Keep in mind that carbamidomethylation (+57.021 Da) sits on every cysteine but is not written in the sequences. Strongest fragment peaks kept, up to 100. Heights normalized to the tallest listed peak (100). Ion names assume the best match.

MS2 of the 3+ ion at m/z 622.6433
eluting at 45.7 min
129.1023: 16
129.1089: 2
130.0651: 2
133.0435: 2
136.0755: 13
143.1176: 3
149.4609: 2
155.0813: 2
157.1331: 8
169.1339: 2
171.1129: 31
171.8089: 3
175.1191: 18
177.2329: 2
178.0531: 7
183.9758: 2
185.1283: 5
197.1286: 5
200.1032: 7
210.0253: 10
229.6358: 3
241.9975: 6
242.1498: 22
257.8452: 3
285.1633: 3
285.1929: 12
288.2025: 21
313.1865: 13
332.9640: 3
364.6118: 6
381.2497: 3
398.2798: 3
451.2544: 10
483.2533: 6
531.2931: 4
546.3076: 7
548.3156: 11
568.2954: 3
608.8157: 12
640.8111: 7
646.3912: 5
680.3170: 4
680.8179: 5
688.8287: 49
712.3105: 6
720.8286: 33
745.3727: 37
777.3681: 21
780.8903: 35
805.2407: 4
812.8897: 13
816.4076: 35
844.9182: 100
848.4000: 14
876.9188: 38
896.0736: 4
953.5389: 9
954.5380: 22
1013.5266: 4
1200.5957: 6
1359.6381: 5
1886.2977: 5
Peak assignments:
* 175.12 = y(1)
* 548.32 = y(4)
* 483.25 = y(7)++
* 640.81 = y(9)++
* 720.83 = y(10)++
* 777.37 = y(11)++
* 812.89 = y(12)++
* 848.40 = y(13)++
* 876.92 = y(14)++
* 171.11 = b(2)
* 242.15 = b(3)
* 313.19 = b(4)
* 531.29 = y(4)-NH3
* 451.25 = y(7)-CH4SO++
* 608.82 = y(9)-CH4SO++
* 688.83 = y(10)-CH4SO++
* 712.31 = y(10)-NH3++
* 745.37 = y(11)-CH4SO++
* 780.89 = y(12)-CH4SO++
* 816.41 = y(13)-CH4SO++
* 844.92 = y(14)-CH4SO++
* 568.30 = b(6)-H2O
* 143.12 = a(2)
* 285.19 = a(4)
* 200.10 = int GAA
* 133.04 = C(cam) immonium
* 136.08 = Y immonium
Potential peptides:
* LGAAICWENRM[+15.9949]PLYR (50%)
* IGAAICWENRM[+15.9949]PLYR (50%)

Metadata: The sample comes from Arabidopsis thaliana. Conditions of this sample: strain: Col-0; material: seedlings; time: 2 weeks old. Cleavage enzyme: trypsin. The instrument was Q Exactive, and the fragmentation method was HCD.